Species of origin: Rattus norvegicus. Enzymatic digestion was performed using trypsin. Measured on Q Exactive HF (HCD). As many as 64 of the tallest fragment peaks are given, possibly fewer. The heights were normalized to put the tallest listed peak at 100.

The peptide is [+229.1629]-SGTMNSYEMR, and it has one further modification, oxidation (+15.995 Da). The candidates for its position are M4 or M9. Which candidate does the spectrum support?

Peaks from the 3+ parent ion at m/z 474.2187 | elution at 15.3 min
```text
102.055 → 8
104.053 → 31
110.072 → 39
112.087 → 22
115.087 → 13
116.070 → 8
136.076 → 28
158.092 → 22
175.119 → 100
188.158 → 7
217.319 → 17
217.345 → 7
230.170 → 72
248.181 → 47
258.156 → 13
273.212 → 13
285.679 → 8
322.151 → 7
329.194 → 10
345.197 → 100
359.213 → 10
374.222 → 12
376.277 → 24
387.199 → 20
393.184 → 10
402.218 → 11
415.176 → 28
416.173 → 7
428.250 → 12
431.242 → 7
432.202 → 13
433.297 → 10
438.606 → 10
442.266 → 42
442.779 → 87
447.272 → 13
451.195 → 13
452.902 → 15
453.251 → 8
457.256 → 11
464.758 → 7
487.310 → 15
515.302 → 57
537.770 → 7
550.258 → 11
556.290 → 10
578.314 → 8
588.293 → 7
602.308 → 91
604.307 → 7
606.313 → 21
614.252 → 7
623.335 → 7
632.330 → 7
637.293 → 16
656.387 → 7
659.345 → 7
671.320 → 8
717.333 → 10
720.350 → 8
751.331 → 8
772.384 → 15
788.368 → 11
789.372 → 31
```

Ion evidence (y(3) at 451.195, b(4) at 606.313 and b(5) at 720.350) fits M9, not M4. Assigned site M9: [+229.1629]-SGTMNSYEM[+15.9949]R.

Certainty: 99%
Annotation:
- imm(E), 102.055
- imm(M), 104.053
- imm(R-NH3), 112.087
- imm(Y), 136.076
- y(1)-NH3, 158.092
- y(1), 175.119
- tag ion, 230.170
- y(2)-CH4SO, 258.156
- y(2), 322.151
- b(2), 374.222
- y(3)-CH4SO, 387.199
- a(3), 447.272
- y(3), 451.195
- b(3)-H2O, 457.256
- y(4)-CH4SO, 550.258
- a(4), 578.314
- b(4)-H2O, 588.293
- b(4), 606.313
- y(4), 614.252
- y(5)-CH4SO, 637.293
- b(5), 720.350
- y(6)-CH4SO, 751.331
- b(6)-H2O, 789.372